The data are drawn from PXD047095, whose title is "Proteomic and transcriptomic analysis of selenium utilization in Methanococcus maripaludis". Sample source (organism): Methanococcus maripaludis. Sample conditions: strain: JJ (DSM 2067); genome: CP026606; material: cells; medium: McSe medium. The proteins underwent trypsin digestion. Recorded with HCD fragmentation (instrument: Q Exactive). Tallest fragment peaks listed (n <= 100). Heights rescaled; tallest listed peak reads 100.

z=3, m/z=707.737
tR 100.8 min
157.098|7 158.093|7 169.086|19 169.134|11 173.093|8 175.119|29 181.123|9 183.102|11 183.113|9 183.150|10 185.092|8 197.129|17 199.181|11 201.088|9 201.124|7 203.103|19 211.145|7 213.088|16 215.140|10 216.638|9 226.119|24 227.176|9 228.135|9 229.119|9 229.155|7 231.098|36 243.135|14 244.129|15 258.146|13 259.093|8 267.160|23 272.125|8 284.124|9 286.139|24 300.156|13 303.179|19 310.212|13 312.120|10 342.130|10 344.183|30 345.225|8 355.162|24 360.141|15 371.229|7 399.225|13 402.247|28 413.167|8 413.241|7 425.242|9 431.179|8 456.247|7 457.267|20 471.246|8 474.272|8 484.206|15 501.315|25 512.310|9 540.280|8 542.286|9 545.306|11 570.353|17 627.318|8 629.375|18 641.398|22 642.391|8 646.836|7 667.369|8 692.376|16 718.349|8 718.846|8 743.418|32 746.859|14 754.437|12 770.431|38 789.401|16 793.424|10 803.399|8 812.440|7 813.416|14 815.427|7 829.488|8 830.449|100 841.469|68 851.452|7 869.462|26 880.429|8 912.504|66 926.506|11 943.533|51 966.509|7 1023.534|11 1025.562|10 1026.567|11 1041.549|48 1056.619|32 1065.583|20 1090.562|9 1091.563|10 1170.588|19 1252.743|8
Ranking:
1. VGEILELDPVLISNQVVQR (confident, 99%)
Modifications: none
Monoisotopic mass: 2120.1841 Da
Intensity explained: 40%
Backbone bonds with an ion: 16 of 18
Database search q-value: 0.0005
Stretches of unproven order: V1-G2, E6-L7
Peak labels: b2 at 157.10; y1-NH3 at 158.09; y1 at 175.12; a3 at 258.15; b3 at 286.14; int(GEI) at 300.16; y2 at 303.18; int(PVL) at 310.21; a4 at 371.23; b4 at 399.23; y3 at 402.25; int(GEIL) at 413.24; int(LDPV) at 425.24; int(LELD) at 471.25; y4 at 501.32; b5 at 512.31; y5 at 629.38; y6 at 743.42; b7 at 754.44; y7-H2O at 812.44; y7-NH3 at 813.42; y7 at 830.45; a8 at 841.47; b8-H2O at 851.45; b8 at 869.46; y8-NH3 at 926.51; y8 at 943.53; b9 at 966.51; y9 at 1056.62; b10 at 1065.58; y11 at 1252.74